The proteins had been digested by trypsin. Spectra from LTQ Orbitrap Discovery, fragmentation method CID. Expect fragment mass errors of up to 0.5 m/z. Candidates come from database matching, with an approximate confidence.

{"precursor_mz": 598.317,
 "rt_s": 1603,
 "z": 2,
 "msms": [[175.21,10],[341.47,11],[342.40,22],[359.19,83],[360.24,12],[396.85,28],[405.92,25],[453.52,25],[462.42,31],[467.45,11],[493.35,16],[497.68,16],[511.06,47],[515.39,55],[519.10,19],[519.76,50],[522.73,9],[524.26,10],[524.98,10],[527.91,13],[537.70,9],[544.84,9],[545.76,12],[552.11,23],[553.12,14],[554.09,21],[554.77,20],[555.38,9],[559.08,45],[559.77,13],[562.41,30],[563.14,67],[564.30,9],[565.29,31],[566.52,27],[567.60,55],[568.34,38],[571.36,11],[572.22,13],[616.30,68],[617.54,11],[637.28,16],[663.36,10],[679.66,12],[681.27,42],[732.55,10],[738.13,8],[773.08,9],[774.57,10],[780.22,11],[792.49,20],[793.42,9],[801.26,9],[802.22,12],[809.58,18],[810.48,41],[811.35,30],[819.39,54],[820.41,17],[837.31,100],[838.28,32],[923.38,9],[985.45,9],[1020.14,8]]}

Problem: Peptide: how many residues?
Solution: The peptide is 11 residues long.

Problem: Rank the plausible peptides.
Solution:
1. ASNLH(+57.02)TGVPSR - 90%

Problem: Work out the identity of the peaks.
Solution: 175.21 = y1, 359.19 = y3, 360.24 = y3 M+1, 405.92 = y7++, 462.42 = y8++, 515.39 = y5, 519.76 = y9++, 563.14 = y10++ or b5-NH3, 616.30 = y6, 663.36 = b6-H2O, 681.27 = b6, 738.13 = b7, 810.48 = y7, 819.39 = b8-H2O, 837.31 = b8, 838.28 = b8 M+1, 923.38 = y8

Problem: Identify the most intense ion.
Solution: m/z 837.31 is assigned as b8, that is, the first 8 residues (ASNLHTGV), charge 1+.

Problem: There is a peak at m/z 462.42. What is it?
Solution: m/z 462.42 is assigned as y8++, that is, the last 8 residues (LHTGVPSR), charge 2+.